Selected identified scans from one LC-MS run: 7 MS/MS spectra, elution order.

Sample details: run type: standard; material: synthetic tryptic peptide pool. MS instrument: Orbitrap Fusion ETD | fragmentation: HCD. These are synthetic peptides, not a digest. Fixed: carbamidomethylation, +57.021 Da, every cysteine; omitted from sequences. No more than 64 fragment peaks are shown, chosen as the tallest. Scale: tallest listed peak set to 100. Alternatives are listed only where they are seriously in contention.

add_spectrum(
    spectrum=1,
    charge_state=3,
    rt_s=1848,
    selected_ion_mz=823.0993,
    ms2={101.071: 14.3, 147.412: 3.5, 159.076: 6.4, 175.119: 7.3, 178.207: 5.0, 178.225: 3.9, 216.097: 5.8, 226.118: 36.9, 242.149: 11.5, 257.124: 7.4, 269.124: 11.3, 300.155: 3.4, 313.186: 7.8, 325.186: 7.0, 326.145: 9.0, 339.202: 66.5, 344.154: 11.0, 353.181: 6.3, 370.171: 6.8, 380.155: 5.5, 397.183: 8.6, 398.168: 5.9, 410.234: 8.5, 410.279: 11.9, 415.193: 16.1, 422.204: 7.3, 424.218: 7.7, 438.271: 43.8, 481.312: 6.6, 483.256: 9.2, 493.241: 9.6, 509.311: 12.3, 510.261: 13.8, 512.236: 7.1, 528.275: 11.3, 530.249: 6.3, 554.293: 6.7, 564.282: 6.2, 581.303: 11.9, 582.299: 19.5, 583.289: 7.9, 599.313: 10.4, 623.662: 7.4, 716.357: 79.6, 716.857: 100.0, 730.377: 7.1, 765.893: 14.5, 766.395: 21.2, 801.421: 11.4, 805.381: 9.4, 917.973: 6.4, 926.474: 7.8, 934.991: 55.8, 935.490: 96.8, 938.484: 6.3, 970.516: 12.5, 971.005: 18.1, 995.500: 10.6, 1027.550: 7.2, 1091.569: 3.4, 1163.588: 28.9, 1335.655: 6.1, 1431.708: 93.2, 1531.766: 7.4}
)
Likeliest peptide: ASQGALAPQLVPGNPAGHAEQVQAR
Match probability: 99%
Mods: none
Elemental formula: C105H171N35O34
Calculated mass: 2466.2728 Da
Error: +1.3 ppm
Cleavages seen: 13 of 24
Residues whose order the peaks leave open: A1-S2, Q3-G4, P8-L10, P12-N14, P15-A16, E20-A24
Assignments:
101.071 immonium Q
159.076 b(2)+
175.119 y(1)+
216.097 int SQ
226.118 int PQ
242.149 int QL
257.124 int QGA
269.124 b(3)-H2O+
313.186 int GALA
326.145 b(4)-H2O+
339.202 int PQL
344.154 b(4)+
397.183 b(5)-H2O+
398.168 b(5)-NH3+
410.234 int LAPQ
415.193 b(5)+
438.271 int PQLV
510.261 b(6)-H2O+
528.275 b(6)+
581.303 b(7)-H2O+
582.299 y(11)++
599.313 b(7)+
716.357 y(14)++
716.857 y(14)++ isotope
730.377 y(6)+
765.893 y(15)++
766.395 y(15)++ isotope
801.421 y(7)+
926.474 y(18)-NH3++
934.991 y(18)++
935.490 y(18)++ isotope
938.484 y(8)+
970.516 y(19)++
971.005 y(19)++ isotope
995.500 y(9)+
1163.588 y(11)+
1431.708 y(14)+

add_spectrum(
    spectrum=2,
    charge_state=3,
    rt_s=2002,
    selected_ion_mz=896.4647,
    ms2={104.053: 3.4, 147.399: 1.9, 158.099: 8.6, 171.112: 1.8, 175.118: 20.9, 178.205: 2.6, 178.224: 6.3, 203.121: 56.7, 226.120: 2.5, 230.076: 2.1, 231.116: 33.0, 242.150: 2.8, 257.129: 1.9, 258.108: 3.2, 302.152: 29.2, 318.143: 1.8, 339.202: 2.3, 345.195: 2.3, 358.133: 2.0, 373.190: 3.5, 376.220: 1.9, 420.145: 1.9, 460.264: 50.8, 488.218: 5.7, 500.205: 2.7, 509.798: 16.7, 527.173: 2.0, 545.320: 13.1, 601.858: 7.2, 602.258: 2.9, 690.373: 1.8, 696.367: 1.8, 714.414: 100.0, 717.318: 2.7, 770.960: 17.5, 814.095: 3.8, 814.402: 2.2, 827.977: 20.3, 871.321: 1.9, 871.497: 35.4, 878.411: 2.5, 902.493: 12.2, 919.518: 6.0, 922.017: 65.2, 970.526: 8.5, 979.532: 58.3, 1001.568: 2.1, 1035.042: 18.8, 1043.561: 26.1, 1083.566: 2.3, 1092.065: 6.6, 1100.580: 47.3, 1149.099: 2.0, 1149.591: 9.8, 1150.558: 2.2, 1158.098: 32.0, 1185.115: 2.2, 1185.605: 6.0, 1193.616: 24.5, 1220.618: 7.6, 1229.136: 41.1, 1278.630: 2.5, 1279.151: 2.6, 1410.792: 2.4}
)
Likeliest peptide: MVAADNQDTSNLPQLAVPAPRVSHR
Match probability: 99%
Mods: none
Elemental formula: C113H187N37O37S
Calculated mass: 2686.3609 Da
Error: +4.2 ppm
Cleavages seen: 17 of 24
Residues whose order the peaks leave open: M1-V2, P13-Q14, P18-A19, P20-H24
Assignments:
104.053 immonium M
171.112 int VA
175.118 y(1)+
203.121 a(2)+
226.120 int PQ
230.076 int DN
231.116 b(2)+
242.150 int QL
258.108 int AAD
302.152 b(3)+
339.202 int LPQ
345.195 a(4)+
358.133 int DNQ
373.190 b(4)+
376.220 y(6)++
460.264 y(8)++
488.218 b(5)+
509.798 y(9)++
545.320 y(10)++
601.858 y(11)++
602.258 b(6)+
714.414 y(13)++
770.960 y(14)++
827.977 y(15)++
871.497 y(16)++
902.493 y(8)-NH3+
919.518 y(8)+
922.017 y(17)++
970.526 y(18)-H2O++
979.532 y(18)++
1001.568 y(9)-NH3+
1035.042 y(19)-NH3++
1043.561 y(19)++
1092.065 y(20)-NH3++
1100.580 y(20)++
1149.099 y(21)-H2O++
1149.591 y(21)-NH3++
1158.098 y(21)++
1193.616 y(22)++
1220.618 y(23)-NH3++
1229.136 y(23)++
1410.792 y(13)-NH3+

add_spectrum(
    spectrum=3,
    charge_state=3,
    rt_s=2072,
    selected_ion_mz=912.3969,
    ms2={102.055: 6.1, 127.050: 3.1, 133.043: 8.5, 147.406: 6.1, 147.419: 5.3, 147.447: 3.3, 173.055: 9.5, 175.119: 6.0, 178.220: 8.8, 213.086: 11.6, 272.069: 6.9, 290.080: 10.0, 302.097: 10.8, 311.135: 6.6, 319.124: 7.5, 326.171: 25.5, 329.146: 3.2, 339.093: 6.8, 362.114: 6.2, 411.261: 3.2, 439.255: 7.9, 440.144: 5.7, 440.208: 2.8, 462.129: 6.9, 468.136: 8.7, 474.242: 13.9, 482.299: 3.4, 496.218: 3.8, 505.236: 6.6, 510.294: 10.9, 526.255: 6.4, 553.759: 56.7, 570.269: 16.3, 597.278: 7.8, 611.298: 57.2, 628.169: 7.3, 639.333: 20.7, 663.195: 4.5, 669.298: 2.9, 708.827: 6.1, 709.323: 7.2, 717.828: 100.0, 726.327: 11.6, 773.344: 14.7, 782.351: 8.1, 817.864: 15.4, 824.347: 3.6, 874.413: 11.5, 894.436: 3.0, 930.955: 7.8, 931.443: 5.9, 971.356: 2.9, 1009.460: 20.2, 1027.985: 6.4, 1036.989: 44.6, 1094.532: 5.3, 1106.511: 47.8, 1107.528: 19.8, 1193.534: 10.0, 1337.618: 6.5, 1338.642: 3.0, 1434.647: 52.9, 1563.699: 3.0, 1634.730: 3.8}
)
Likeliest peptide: GDECSNPDLLAEPGSSPPWDHGNQR
Match probability: 99%
Mods: only the fixed ones
Elemental formula: C113H167N35O43S
Calculated mass: 2734.1678 Da
Error: +0.4 ppm
Cleavages seen: 17 of 24
Residues whose order the peaks leave open: G1-D2, S5-N6, P7-D8, G14-S15, P18-W19, G22-Q24
Assignments:
102.055 immonium E
133.043 immonium C(cam)
173.055 b(2)+
175.119 y(1)+
213.086 int PD
272.069 int EC-H2O
290.080 int EC
302.097 b(3)+
326.171 int PDL
329.146 int PGSS
362.114 int CSN
439.255 int PDLL
440.208 int NPDL
462.129 b(4)+
474.242 y(4)+
496.218 int PPWD
505.236 y(8)++
510.294 int PDLLA
553.759 y(9)++
597.278 y(10)++
611.298 y(5)+
639.333 int PDLLAE
663.195 b(6)+
669.298 y(12)++
708.827 y(13)-H2O++
709.323 y(13)-H2O++ isotope
717.828 y(13)++
726.327 y(6)+
773.344 y(14)-H2O++
782.351 y(14)++
817.864 y(15)++
874.413 y(16)++
930.955 y(17)++
931.443 y(17)++ isotope
971.356 b(9)-NH3+
1009.460 y(8)+
1027.985 y(19)-H2O++
1036.989 y(19)++
1106.511 y(9)+
1107.528 y(9)+ isotope
1193.534 y(10)+
1337.618 y(12)+
1338.642 y(12)+ isotope
1434.647 y(13)+
1563.699 y(14)+
1634.730 y(15)+

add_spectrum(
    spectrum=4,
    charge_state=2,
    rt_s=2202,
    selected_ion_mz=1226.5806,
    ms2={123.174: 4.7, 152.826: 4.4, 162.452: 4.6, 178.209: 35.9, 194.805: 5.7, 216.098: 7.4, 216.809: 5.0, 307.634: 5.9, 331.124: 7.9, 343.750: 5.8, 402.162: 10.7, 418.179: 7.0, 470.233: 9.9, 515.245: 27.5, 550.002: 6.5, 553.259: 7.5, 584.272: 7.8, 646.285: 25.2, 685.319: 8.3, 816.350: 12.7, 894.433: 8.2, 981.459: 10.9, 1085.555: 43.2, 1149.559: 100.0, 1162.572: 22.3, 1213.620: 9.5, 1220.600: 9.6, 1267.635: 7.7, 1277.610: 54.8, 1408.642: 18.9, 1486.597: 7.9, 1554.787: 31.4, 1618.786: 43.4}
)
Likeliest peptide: ALDSGAMSTPLMGAPASGNM[Oxidation]STLQK
Match probability: 90%
Mods: oxidation on M20
Elemental formula: C100H170N28O37S3
Calculated mass: 2451.1444 Da
Error: +0.9 ppm
Cleavages seen: 9 of 24
Residues whose order the peaks leave open: A1-A6, S8-T9, P10-L11, P15-A16, G18-K25
Assignments:
216.098 int SGA
331.124 int DSGA
515.245 b(6)+
646.285 b(7)+
816.350 b(9)-H2O+
894.433 y(8)+
981.459 y(9)+
1085.555 y(11)-CH4SO+
1149.559 y(11)+
1213.620 y(13)-CH4SO+
1220.600 y(12)+
1277.610 y(13)+
1408.642 y(14)+
1554.787 y(16)-CH4SO+
1618.786 y(16)+

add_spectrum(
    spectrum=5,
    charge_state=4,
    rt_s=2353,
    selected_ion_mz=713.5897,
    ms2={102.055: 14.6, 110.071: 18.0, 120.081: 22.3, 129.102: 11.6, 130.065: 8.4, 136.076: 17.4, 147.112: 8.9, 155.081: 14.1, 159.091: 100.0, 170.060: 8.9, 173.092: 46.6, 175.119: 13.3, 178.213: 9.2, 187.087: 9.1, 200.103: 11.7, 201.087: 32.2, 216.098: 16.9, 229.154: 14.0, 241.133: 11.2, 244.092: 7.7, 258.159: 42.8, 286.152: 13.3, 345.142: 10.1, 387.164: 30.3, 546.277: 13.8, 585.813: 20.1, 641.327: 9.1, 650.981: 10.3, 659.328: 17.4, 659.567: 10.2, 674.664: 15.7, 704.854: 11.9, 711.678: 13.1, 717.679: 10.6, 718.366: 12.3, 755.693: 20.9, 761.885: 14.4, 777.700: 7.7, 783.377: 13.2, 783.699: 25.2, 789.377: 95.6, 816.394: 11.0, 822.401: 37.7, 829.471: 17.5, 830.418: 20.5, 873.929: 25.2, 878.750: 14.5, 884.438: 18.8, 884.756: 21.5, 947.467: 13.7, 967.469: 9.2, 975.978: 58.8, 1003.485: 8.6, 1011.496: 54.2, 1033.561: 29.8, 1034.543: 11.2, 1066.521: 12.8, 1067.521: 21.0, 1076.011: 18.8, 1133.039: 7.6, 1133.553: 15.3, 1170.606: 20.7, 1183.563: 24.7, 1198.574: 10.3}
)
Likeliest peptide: AEWVTNEAGFSHSHQHGFGLLNAWR
Match probability: 99%
Mods: none
Elemental formula: C129H179N39O36
Calculated mass: 2850.3375 Da
Error: -2.7 ppm
Cleavages seen: 17 of 24
Residues whose order the peaks leave open: A1-E2, H14-Q15, G17-F18, G19-L21, N22-W24
Assignments:
102.055 immonium E
110.071 immonium H
120.081 immonium F
159.091 immonium W
173.092 a(2)+
175.119 y(1)+
201.087 b(2)+
216.098 int TN
244.092 int NE
258.159 int WV-CO
286.152 int WV
345.142 int TNE
387.164 b(3)+
546.277 y(4)+
585.813 y(10)++
641.327 y(11)-NH3++
650.981 y(17)+++
674.664 y(18)+++
717.679 y(19)+++
718.366 y(12)++
755.693 y(20)+++
761.885 y(13)++
789.377 y(21)+++
822.401 y(22)+++
829.471 y(7)+
830.418 y(14)++
873.929 y(15)++
884.438 y(23)+++
947.467 y(16)++
967.469 y(17)-NH3++
975.978 y(17)++
1011.496 y(18)++
1033.561 y(9)+
1076.011 y(19)++
1133.039 y(20)++
1133.553 y(20)++ isotope
1170.606 y(10)+
1183.563 y(21)++

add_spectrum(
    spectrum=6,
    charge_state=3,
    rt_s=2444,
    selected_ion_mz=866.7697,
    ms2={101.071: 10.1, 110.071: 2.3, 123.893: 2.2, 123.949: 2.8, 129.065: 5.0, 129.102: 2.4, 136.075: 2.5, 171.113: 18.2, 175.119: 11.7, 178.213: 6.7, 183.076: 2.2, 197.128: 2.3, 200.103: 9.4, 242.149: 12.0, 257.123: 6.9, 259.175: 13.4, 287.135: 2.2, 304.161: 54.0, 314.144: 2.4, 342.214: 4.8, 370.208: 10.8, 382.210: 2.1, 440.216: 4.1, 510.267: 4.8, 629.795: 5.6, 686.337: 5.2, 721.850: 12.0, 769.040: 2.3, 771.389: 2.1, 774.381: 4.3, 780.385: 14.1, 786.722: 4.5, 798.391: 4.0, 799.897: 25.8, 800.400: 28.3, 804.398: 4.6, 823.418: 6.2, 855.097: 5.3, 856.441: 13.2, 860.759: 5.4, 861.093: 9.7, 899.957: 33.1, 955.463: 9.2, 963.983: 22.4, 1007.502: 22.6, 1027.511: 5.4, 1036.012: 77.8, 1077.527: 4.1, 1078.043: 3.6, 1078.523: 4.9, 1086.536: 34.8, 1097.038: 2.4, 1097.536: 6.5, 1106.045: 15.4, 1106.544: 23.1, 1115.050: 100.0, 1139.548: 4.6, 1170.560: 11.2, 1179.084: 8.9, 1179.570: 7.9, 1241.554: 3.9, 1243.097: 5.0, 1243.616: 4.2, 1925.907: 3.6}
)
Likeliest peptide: LGAQGTGSQSLGVAISTRSFFNDER
Match probability: 99%
Mods: none
Elemental formula: C110H176N34O39
Calculated mass: 2597.2834 Da
Error: +1.5 ppm
Cleavages seen: 17 of 24
Residues whose order the peaks leave open: S16-D23
Assignments:
101.071 immonium Q
129.065 int GA
171.113 b(2)+
175.119 y(1)+
200.103 int AQ
242.149 b(3)+
257.123 int GAQ
287.135 y(2)-NH3+
304.161 y(2)+
314.144 int GAQG
342.214 a(4)+
370.208 b(4)+
510.267 b(6)-H2O+
629.795 y(10)++
686.337 y(11)++
721.850 y(12)++
771.389 y(13)++
799.897 y(14)++
800.400 y(14)++ isotope
856.441 y(15)++
860.759 precursor-H2O+++
861.093 precursor-NH3+++
899.957 y(16)++
955.463 y(17)-NH3++
963.983 y(17)++
1007.502 y(18)++
1036.012 y(19)++
1077.527 y(20)-H2O++
1078.043 y(20)-H2O++ isotope
1086.536 y(20)++
1106.045 y(21)-H2O++
1106.544 y(21)-NH3++
1115.050 y(21)++
1170.560 y(22)-NH3++
1179.084 y(22)++
1179.570 y(22)++ isotope
1241.554 y(10)-NH3+
1243.097 y(24)++
1243.616 y(24)++ isotope

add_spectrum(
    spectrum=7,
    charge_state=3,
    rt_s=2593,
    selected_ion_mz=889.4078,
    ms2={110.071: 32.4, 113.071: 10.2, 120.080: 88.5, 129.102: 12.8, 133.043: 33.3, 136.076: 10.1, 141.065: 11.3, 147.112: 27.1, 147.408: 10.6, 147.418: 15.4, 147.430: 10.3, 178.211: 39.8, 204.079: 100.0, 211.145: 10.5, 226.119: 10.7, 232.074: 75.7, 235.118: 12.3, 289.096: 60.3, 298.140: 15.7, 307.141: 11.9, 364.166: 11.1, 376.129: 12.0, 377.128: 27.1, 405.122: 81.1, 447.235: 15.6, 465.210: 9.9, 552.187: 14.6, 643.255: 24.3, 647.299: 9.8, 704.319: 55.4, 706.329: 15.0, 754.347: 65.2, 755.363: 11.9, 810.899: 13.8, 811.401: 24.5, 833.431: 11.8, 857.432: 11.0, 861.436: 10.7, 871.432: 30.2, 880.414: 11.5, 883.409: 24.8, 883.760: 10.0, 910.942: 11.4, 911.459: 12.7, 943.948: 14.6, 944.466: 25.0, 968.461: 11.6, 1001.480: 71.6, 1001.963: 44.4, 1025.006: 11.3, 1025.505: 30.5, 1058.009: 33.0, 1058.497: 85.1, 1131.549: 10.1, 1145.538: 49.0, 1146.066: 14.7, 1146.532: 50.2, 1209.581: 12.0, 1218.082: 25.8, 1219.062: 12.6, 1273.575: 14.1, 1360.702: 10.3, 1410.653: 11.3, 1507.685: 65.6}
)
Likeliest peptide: CAGSGGQLDSILPHQSPAWGPWGCK
Match probability: 90%
Mods: only the fixed ones
Elemental formula: C116H172N34O35S2
Calculated mass: 2665.2166 Da
Error: -5.6 ppm
Cleavages seen: 17 of 24
Residues whose order the peaks leave open: C1-A2, G5-Q7, S10-I11, P17-W19, P21-W22
Assignments:
110.071 immonium H
129.102 y(1)-H2O+
133.043 a(1)+
147.112 y(1)+
204.079 a(2)+
211.145 int LP
232.074 b(2)+
235.118 int PH
289.096 b(3)+
307.141 y(2)+
364.166 y(3)+
376.129 b(4)+
647.299 y(5)+
704.319 y(6)+
754.347 y(13)++
810.899 y(14)++
811.401 y(14)++ isotope
880.414 b(18)-NH3++
883.409 precursor-H2O+++
910.942 y(16)++
911.459 y(16)++ isotope
968.461 y(17)++
1001.480 b(20)-H2O++
1001.963 b(20)-NH3++
1025.006 y(18)++
1058.497 y(9)+
1145.538 y(10)+
1146.066 y(21)++
1146.532 y(10)+ isotope
1209.581 y(23)-NH3++
1218.082 y(23)++
1273.575 y(11)+
1410.653 y(12)+
1507.685 y(13)+